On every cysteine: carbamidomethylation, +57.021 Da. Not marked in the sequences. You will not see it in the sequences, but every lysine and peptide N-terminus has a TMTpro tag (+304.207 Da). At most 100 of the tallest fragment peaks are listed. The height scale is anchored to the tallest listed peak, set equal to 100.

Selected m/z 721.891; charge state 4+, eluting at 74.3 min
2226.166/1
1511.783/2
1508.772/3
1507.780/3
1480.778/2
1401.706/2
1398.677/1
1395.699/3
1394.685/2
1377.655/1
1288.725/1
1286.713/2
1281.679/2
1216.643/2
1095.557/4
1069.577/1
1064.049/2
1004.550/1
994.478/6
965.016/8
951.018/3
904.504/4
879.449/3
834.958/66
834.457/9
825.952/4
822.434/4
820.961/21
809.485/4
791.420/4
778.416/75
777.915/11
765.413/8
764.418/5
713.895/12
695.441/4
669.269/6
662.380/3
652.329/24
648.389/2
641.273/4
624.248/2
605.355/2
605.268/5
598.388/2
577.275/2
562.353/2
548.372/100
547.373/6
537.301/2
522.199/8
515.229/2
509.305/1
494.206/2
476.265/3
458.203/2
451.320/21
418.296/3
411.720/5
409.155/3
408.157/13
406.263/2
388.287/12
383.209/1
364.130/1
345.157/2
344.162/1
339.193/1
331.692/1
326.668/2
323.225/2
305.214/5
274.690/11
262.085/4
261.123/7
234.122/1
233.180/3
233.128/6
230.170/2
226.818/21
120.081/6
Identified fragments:
y1 +K 451.32
y2 +P 548.37
y2^2+ 274.69
y3 +F 695.44
y4 +N 809.49
y7 +PYM[+15.9949] 1216.64
b1 +T 406.26
b2 +M 537.30
b3 +D 652.33
b4 +I 765.41
b5 +G 822.43
b6 +G 879.45
b7 +D 994.48
b8^2+ +K 713.90
b9^2+ +E 778.42
b10^2+ +L 834.96
b12^2+ +PY 965.02
b14^2+ +M[+15.9949]N 1095.56
b10-H2O^2+ 825.95
a2 509.31
int PY-CO 233.13
int PY 261.12
int M[+15.9949]N 262.09
int PYM[+15.9949] 408.16
int M[+15.9949]NF 409.16
int PYM[+15.9949]N 522.20
int KE 562.35
int GDK 605.36
int GGDK 662.38
int PYM[+15.9949]NF 669.27
imm. F 120.08
cleaved tag 305.21
Best match: TMDIGGDKELPYM[+15.9949]NFPK
P(correct): 99%
Mods: oxidation on M13
Matched intensity: 70%
Bonds covered: 15 of 16
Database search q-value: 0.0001
Residues the ladder does not order: P11-Y12

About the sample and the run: Protease for the digest: trypsin. The experiment used Orbitrap Fusion Lumos as its mass spectrometer.